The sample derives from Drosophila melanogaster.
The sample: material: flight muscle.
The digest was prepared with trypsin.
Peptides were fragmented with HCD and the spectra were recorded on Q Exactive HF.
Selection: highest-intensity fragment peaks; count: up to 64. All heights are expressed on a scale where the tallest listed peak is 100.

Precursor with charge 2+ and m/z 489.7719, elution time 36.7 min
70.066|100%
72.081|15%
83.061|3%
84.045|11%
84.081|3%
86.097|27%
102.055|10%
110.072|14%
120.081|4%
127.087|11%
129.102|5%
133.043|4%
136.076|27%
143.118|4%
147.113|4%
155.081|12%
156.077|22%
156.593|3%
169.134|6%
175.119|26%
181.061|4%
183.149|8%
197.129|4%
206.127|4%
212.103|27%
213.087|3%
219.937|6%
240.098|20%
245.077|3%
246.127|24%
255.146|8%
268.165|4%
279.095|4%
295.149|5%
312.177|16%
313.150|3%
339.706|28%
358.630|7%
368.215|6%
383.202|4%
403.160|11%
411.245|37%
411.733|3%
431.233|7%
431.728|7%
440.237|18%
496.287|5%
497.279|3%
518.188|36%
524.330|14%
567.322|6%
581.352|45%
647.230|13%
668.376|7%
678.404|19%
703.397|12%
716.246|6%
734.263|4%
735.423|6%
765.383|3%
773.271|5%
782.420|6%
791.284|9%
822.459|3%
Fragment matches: 70.066 is imm(P) | 86.097 is imm(L/I) | 156.077 is y1+ | 440.237 is y8++ | 72.081 is imm(V) | 110.072 is imm(H) | 84.045 is imm(Q-NH3) | 255.146 is y2+ | 431.728 is y8-NH3++ | 431.233 is y8-H2O++ | 668.376 is y6+ | 782.420 is y7+ | 169.134 is a2+ | 567.322 is y5+ | 496.287 is y4+ | 197.129 is b2+ | 383.202 is y3+ | 313.150 is internal PNT | 765.383 is y7-NH3+
What it could be:
1. VPNTALQVH, very high, 99%
Chemical formula: C43H71N13O13 | Calculated mass: 977.5294 Da | Error: -0.2 ppm | Matched intensity: 35% | Backbone bonds with an ion: 8 of 8 | Protein: Ryanodine receptor (RyR, Q24498) | Precursor neutral mass: 977.529 Da | Cleavage: one end was not made by the enzyme | Order taken from the database: none